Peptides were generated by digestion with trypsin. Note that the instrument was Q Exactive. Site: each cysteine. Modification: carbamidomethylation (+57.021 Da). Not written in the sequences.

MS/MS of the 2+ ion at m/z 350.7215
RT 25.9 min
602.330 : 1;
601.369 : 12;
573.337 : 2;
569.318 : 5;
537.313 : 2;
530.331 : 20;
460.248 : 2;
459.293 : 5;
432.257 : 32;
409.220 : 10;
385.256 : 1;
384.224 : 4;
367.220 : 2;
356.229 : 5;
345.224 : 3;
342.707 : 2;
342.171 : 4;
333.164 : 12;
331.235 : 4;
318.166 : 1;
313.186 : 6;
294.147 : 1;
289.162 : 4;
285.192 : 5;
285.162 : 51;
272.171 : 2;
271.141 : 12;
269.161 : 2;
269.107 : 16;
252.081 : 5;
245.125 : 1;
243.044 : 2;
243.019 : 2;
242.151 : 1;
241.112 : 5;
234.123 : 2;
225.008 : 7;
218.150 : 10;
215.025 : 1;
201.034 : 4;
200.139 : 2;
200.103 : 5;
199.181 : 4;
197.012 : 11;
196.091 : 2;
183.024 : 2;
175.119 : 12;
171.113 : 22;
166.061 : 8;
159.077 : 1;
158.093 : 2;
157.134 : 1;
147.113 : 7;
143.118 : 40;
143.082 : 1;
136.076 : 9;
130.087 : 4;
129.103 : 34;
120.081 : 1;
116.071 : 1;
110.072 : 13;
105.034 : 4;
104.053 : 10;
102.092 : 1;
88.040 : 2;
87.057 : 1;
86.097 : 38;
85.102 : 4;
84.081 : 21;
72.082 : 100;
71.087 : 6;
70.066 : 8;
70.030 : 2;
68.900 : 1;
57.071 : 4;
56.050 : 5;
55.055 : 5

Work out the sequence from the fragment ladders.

The precursor ion at m/z 350.7215 carries charge 2+, so its neutral mass is 699.428 Da.

In the y series, reading runs from the C-terminus and begins at water plus a proton (19.018):
y1 147.113: +128.095 = K
y2 218.150: +71.037 = A
y3 331.235: +113.085 = L/I
y ion 459.293: +128.058 = perhaps Q, or A + G (order unknown)
y ion 530.331: +71.038 = A
y ion 601.369: +71.038 = A
From the final y ion to the whole peptide (MH+): 99.07 = V

Beginning at a proton (1.007), read the b ions from the N-terminus:
b2 171.113: +170.106 = perhaps A + V, or G + L/I (order unknown)
b3 242.151: +71.038 = A

Combined: VAA(128.058 Da)LAK. These steps give only the mass of each gap. Each L may be isoleucine.

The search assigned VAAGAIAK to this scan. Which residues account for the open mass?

GA weighs 128.059, for the gap of 128.058.
The peptide's calculated mass is 699.428 Da.

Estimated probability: 0.99
Assigned peaks: 72.082 (imm V), 84.081 (imm K-NH3), 86.097 (imm L/I), 129.103 (y1-H2O), 130.087 (y1-NH3), 143.118 (a2), 147.113 (y1), 171.113 (b2), 200.103 (internal-AAG), 200.139 (y2-H2O), 218.150 (y2), 242.151 (b3), 271.141 (internal-AAGA), 313.186 (internal-AGAI), 331.235 (y3), 459.293 (y5), 530.331 (y6), 601.369 (y7)